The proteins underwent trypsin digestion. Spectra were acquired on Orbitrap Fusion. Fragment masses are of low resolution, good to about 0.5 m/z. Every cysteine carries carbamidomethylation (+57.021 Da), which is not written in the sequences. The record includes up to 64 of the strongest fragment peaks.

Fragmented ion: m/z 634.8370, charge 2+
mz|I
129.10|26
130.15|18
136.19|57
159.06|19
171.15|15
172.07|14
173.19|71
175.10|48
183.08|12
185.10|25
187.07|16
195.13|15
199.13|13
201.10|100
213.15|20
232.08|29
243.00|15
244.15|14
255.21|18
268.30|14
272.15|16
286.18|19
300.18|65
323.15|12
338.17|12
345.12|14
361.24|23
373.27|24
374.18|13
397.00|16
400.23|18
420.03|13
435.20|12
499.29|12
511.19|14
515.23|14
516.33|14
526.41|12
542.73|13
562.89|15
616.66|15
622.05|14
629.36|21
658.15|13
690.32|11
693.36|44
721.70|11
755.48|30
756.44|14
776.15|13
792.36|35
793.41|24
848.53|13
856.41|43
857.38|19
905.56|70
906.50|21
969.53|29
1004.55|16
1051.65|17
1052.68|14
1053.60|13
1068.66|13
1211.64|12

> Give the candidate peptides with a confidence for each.
SLVLYSQM(ox)VGR - 99%

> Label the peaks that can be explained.
175.10 = y1, 232.08 = y2, 693.36 = y6, 856.41 = y7, 969.53 = y8, 1068.66 = y9, 201.10 = b2, 300.18 = b3, 183.08 = b2-H2O, 173.19 = a2, 272.15 = a3, 136.19 = imm Y, 857.38 = y7 isotope

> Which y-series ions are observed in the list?
y1, y2, y6, y7, y8 and y9.